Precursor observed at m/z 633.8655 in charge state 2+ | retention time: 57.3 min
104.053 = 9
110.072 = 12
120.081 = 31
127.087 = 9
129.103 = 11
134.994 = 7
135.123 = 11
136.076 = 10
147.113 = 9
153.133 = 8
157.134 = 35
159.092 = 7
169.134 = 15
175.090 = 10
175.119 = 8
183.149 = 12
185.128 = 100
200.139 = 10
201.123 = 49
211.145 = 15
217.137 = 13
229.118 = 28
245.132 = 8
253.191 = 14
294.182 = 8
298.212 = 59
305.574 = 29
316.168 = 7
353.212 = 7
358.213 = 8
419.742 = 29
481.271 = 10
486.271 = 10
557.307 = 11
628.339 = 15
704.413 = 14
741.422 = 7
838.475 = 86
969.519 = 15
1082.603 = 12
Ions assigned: 104.053 = imm(M); 120.081 = imm(F); 135.123 = y1-H2O; 153.133 = y1; 157.134 = a2; 183.149 = PL-CO internal; 185.128 = b2; 211.145 = PL internal; 217.137 = LM-CO internal; 245.132 = LM internal; 298.212 = b3; 316.168 = ALM internal; 353.212 = y3; 358.213 = PLF internal; 419.742 = y7++; 481.271 = y4; 486.271 = PLFQ internal; 557.307 = PLFQA internal; 628.339 = y5; 741.422 = y6; 838.475 = y7; 969.519 = y8; 1082.603 = y9
Call: IALMPLFQAEK[Label:13C(6)] (0.99)
Modifications: a heavy SILAC label on K11
Explained intensity: 67%
Cleavages seen: 8 of 10
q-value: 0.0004
Source protein: NADH dehydrogenase [ubiquinone] 1 alpha subcomplex subunit 13 (Ndufa13, Q9ERS2)

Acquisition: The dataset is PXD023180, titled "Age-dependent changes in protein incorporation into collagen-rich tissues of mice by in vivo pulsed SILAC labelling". Sample from Mus musculus. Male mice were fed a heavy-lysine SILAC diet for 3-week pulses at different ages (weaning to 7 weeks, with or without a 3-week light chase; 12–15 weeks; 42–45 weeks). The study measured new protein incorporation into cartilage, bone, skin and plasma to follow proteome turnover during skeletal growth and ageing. Sample details: treatment: pulsed SILAC heavy lysine diet. enzyme=trypsin. Fragment ions were generated by HCD.